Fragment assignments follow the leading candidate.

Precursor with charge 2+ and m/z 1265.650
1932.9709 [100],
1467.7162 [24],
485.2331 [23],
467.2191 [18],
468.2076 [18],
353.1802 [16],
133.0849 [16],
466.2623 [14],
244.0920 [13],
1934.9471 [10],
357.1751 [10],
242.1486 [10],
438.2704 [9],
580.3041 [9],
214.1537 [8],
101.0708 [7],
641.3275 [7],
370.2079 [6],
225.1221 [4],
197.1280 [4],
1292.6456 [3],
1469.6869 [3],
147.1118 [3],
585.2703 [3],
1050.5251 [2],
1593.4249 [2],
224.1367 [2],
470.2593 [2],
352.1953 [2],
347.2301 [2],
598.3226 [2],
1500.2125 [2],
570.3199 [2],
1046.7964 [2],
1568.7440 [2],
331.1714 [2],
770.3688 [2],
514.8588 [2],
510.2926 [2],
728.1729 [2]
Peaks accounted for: y1 +K (147.1118), y3 +SL (347.2301), y4 +Y (510.2926), y5 +M (641.3275), y6 +E (770.3688), y12 (1467.7162), y17 (1932.9709), b2 +QI (242.1486), b3 +Q (370.2079), b4 +D (485.2331), b5 +L (598.3226), b2-H2O (224.1367), b2-NH3 (225.1221), b3-H2O (352.1953), b3-NH3 (353.1802), b4-H2O (467.2191), b4-NH3 (468.2076), b5-H2O (580.3041), a1 (101.0708), a2 (214.1537), a5 (570.3199), int(QD) (244.0920), int(IQD) (357.1751), int(PPTGL) (466.2623), int(IQDL) (470.2593), int(PEMNL) (585.2703)
Possible identities:
#1 QIQDLPPTGLPEMNLLEMYSLK 0.90
Mods: none; Molecular formula: C113H184N26O35S2; Monoisotopic mass: 2529.2859 Da; Bond coverage: 10 of 21; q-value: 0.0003; Protein: Choline/ethanolamine kinase (CHKB, Q9Y259); Measured neutral mass: 2529.285 Da

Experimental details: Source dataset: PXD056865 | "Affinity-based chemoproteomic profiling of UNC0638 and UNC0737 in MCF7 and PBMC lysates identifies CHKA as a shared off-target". The biological source of the sample is Homo sapiens. Conditions of this sample: strain: peripheral blood mononuclear cells; material: whole cell lysate; extract: affinity pull-down on immobilised UNC0965 (biotinylated UNC0638). Digestion was done with trypsin. The measurements were made on Q Exactive. Processing: isotope clusters collapsed and converted to charge 1; other peaks left as measured.